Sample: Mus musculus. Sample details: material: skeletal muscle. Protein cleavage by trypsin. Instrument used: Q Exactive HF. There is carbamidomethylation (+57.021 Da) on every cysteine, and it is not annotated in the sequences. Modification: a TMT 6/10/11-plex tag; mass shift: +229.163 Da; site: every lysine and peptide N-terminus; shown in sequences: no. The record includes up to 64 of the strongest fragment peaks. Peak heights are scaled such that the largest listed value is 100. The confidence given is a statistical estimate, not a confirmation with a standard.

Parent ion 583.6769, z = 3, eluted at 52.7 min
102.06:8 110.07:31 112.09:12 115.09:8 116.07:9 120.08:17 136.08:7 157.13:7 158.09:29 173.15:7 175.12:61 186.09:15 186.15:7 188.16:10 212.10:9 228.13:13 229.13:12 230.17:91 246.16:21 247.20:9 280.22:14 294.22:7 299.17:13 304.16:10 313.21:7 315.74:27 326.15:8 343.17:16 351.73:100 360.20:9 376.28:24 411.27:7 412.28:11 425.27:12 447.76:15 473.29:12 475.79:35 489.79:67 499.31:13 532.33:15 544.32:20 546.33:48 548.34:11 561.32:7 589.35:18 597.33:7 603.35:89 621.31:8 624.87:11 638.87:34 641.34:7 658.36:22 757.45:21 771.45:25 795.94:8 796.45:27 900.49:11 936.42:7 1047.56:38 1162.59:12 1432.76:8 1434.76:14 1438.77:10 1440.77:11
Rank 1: KDFELNALNAR (very strong)
PTMs: only the fixed ones
Calculated mass: 1747.9987 Da
Mass error: +5.8 ppm
Intensity explained: 64%
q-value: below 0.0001
Protein: Myosin-7 (Myh7, Q91Z83)
Protein positions: 1083-1093
Protein's organism: Mus musculus
Assigned peaks: 175.12 y1+ +R; 246.16 y2+ +A; 360.20 y3+ +N; 473.29 y4+ +L; 544.32 y5+ +A; 658.36 y6+ +N; 771.45 y7+ +L; 900.49 y8+ +E; 1047.56 y9+ +F; 1162.59 y10+ +D; 294.22 b1++ +K; 351.73 b2++ +D; 425.27 b3++ +F; 489.79 b4++ +E; 546.33 b5++ +L; 603.35 b6++ +N; 638.87 b7++ +A; 158.09 y1-NH3+; 229.13 y2-NH3+; 343.17 y3-NH3+; 641.34 y6-NH3+; 186.09 int. NA; 228.13 int. LN; 299.17 int. LNA; 102.06 Imm-E; 112.09 Imm-R-NH3; 120.08 Imm-F; 230.17 intact tag